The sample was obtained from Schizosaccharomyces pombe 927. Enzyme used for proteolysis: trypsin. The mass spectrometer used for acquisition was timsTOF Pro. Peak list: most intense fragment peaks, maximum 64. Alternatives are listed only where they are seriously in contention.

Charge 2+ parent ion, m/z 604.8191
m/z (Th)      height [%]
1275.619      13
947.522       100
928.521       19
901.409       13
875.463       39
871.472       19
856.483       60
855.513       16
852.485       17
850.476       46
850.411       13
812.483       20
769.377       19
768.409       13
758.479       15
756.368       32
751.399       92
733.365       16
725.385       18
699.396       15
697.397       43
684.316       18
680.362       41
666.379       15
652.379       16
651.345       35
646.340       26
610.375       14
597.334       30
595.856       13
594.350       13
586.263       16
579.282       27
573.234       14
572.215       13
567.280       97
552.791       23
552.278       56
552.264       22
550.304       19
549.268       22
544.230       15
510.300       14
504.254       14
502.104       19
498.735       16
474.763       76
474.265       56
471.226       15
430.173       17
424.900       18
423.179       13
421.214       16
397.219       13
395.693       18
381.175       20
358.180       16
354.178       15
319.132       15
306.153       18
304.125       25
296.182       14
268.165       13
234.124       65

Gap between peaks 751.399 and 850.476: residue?
For a gap of 99.077, the match is valine (V), with residue mass 99.068.

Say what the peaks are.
{"567.280": "y(4)", "680.362": "y(5)", "751.399": "y(6)", "850.476": "y(7)", "947.522": "y(8)", "474.265": "y(8)^2+", "421.214": "y(3)-17", "549.268": "y(4)-18", "234.124": "a(2)", "268.165": "PVA internal"}

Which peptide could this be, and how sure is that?
NFPVAIEQYK
Est. probability: 0.99

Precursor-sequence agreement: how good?
Calc. m/z 604.8191, error -0.1 ppm.

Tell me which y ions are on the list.
y4, y5, y6, y7 and y8.